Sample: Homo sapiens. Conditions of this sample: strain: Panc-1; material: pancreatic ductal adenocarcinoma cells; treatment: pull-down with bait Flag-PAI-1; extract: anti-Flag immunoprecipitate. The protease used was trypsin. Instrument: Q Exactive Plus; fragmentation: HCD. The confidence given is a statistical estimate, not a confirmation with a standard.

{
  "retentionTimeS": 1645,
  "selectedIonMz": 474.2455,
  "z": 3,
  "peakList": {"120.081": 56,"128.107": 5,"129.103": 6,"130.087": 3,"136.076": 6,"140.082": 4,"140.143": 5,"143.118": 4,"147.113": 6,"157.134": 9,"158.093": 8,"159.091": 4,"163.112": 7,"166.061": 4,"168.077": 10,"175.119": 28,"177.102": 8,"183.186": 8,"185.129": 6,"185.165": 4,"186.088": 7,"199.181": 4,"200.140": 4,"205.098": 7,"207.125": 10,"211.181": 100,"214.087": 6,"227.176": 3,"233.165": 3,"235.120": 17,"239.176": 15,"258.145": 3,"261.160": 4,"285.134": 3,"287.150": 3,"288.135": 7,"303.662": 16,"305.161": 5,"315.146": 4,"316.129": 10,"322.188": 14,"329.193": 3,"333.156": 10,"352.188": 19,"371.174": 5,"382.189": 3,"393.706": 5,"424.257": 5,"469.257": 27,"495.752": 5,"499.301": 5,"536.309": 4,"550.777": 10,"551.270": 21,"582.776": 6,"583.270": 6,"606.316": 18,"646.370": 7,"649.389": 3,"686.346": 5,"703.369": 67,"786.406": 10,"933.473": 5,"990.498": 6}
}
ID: [+26.0157]-LVQGFM[+15.9949]PHFFR
Confidence: fairly confident
Theoretical neutral mass: 1419.7122 Da | Precursor mass error: +1.8 ppm | Share of listed intensity explained: 69% | Cleavages seen: 7 of 10 | Taxon: Homo sapiens
Ion assignments:
- y1, 175.119
- y2, 322.188
- y3, 469.257
- y4, 606.316
- y4^2, 303.662
- y5, 703.369
- y5^2, 352.188
- b2, 239.176
- b4, 424.257
- y1-NH3, 158.093
- y2-NH3, 305.161
- y5-NH3, 686.346
- y6-CH4SO, 786.406
- y7-CH4SO, 933.473
- y8-CH4SO, 990.498
- y9-NH3^2, 583.270
- a2, 211.181
- GF-CO internal, 177.102
- QG internal, 186.088
- GF internal, 205.098
- PH-CO internal, 207.125
- PH internal, 235.120
- HF internal, 285.134
- QGF internal, 333.156
- PHF internal, 382.189
- imm. F, 120.081